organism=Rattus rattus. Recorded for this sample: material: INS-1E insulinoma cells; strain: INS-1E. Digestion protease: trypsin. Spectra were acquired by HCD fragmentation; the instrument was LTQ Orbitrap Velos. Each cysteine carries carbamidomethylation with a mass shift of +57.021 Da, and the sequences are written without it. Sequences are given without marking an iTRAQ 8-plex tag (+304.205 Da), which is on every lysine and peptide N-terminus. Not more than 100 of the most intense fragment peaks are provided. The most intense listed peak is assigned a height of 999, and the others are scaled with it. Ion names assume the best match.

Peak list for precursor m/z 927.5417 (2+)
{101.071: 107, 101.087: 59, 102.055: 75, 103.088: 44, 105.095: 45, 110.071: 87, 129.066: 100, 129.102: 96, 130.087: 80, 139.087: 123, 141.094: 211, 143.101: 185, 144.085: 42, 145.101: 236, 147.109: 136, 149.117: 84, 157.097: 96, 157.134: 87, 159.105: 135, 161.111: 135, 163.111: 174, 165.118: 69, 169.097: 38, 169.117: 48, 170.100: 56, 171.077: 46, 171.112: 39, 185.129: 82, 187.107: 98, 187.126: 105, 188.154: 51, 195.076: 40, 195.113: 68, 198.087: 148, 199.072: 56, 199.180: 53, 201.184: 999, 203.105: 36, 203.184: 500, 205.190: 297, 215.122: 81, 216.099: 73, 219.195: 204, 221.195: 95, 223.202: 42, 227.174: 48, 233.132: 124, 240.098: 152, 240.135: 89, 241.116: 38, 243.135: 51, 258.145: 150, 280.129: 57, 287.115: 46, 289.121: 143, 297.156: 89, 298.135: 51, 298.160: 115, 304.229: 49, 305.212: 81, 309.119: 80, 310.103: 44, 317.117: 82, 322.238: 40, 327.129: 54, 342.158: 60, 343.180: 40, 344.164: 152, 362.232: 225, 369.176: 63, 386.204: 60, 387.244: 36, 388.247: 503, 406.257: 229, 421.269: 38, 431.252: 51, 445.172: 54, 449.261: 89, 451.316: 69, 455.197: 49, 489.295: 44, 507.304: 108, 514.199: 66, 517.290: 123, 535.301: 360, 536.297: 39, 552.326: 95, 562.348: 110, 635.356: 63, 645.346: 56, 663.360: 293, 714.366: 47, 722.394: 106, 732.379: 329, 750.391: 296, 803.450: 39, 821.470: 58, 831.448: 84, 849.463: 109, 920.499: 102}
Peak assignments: 451.316 (y1 +K), 406.257 (b1 +T), 535.301 (b2 +E), 663.360 (b3 +Q), 750.391 (b4 +S), 849.463 (b5 +V), 920.499 (b6 +A), 562.348 (y2-NH3), 517.290 (b2-H2O), 645.346 (b3-H2O), 732.379 (b4-H2O), 831.448 (b5-H2O), 507.304 (a2), 722.394 (a4), 821.470 (a5), 240.135 (int. SVA-H2O), 258.145 (int. SVA), 386.204 (int. QSVA), 101.071 (immonium Q), 102.055 (immonium E), 305.212 (cleaved tag), 536.297 (b2 M+1)
Rank 1: TEQSVALLEQK
Confidence: very strong
Runners-up: nothing close
PTMs: only the fixed ones
Precursor error: -1.7 ppm
Bonds covered: 7 of 10
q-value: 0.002
Order not fixed by the main ion series: L7-Q10